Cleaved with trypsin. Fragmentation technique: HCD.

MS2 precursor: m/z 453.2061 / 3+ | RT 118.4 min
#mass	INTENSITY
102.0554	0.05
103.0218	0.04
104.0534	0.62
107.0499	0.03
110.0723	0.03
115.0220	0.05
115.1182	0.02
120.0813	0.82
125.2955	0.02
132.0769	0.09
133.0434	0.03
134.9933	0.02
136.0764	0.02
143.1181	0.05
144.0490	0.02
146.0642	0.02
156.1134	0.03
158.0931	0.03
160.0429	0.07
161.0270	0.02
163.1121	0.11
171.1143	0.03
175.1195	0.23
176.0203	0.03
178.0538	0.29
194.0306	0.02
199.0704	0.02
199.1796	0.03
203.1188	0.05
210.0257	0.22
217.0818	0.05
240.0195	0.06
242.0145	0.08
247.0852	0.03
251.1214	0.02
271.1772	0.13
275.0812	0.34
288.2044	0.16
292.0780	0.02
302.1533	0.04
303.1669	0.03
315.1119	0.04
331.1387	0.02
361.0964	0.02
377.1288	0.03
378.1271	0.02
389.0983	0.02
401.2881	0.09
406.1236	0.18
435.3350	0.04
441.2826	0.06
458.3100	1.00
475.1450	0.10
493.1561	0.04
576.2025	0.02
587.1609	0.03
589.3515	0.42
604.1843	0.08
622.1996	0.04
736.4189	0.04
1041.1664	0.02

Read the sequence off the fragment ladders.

A precursor at m/z 453.2061 with charge 3+ means a neutral mass of 1356.596 Da.

Reading the y ions from the C-terminus, with water plus a proton (19.018) as the start:
y1 175.1195: +156.1017 = R
y2 288.2044: +113.0849 = L/I
y3 401.2881: +113.0837 = L/I
y4 458.3100: +57.0219 = G
y5 589.3515: +131.0415 = M
y6 736.4189: +147.0674 = F
Interval from the last y ion to the full peptide (MH+): 621.18 = an unresolved gap

b-ion series, N-terminus onward, starting at 1.007 (a proton):
b2 275.0812: +274.0739 = maybe C(+57.02) + N; order not shown
b3 406.1236: +131.0424 = M
b4 493.1561: +87.0325 = S
b5 622.1996: +129.0435 = E

So far the sequence reads {274.0739}MSEFMGLLR, with masses in place of the unread parts. Leu and Ile weigh the same, so both are written L.

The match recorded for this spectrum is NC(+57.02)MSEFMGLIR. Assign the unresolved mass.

- NC(+57.02): calculated 274.074, observed 274.0739
Peptide mass: 1356.599 Da (calculated).

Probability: 0.99
Annotated peaks:
458.3100 y4
120.0813 imm. F
104.0534 imm. M
589.3515 y5
275.0812 b2
175.1195 y1
406.1236 b3
288.2044 y2
271.1772 y2-NH3
475.1450 b4-H2O
401.2881 y3
604.1843 b5-H2O
441.2826 y4-NH3
143.1181 internal GL-CO
102.0554 imm. E
217.0818 internal SE
493.1561 b4
736.4189 y6
302.1533 internal MGL
622.1996 b5
158.0931 y1-NH3
247.0852 a2
171.1143 internal GL
133.0434 imm. C(cam)
378.1271 a3
389.0983 b3-NH3
292.0780 internal C(+57.02)M
199.0704 internal SE-H2O